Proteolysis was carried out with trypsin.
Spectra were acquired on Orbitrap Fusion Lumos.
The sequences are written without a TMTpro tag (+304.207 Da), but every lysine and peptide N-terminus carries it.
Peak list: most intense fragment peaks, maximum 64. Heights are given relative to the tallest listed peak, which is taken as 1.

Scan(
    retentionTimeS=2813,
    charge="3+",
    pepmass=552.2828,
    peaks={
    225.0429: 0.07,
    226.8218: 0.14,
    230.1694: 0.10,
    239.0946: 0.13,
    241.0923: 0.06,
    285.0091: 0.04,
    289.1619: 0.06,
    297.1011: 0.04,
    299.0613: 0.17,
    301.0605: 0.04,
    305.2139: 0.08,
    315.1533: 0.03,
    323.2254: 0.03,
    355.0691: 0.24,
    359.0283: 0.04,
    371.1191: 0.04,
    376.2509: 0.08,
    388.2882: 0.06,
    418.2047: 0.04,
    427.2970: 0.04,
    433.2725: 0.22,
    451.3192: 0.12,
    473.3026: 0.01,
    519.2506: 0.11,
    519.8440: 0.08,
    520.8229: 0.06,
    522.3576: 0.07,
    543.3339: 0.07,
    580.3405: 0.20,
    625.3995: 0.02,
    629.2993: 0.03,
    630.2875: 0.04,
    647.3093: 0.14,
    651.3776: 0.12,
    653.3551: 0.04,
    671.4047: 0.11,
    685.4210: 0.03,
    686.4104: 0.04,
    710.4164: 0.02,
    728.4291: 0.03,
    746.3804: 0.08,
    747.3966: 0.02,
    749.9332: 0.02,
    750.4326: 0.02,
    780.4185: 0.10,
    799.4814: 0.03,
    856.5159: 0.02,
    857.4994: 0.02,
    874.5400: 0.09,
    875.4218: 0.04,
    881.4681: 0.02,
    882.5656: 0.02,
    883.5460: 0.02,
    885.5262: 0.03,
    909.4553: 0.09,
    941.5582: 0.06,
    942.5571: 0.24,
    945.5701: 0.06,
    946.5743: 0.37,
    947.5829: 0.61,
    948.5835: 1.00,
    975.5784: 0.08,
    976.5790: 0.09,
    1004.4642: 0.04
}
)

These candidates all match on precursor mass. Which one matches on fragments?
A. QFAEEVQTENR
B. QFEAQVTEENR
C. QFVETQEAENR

Pick A, QFAEEVQTENR. The b and y ion matches total 12 for A, 6 for B and 4 for C.

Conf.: very strong
Fragment assignments: 289.1619 = y2 +NR, 418.2047 = y3 +E, 519.2506 = y4 +T, 647.3093 = y5 +Q, 746.3804 = y6 +V, 875.4218 = y7 +E, 1004.4642 = y8 +E, 433.2725 = b1 +Q, 580.3405 = b2 +F, 651.3776 = b3 +A, 780.4185 = b4 +E, 909.4553 = b5 +E, 629.2993 = y5-H2O, 630.2875 = y5-NH3, 315.1533 = y5-H2O++, 881.4681 = a5, 305.2139 = cleaved tag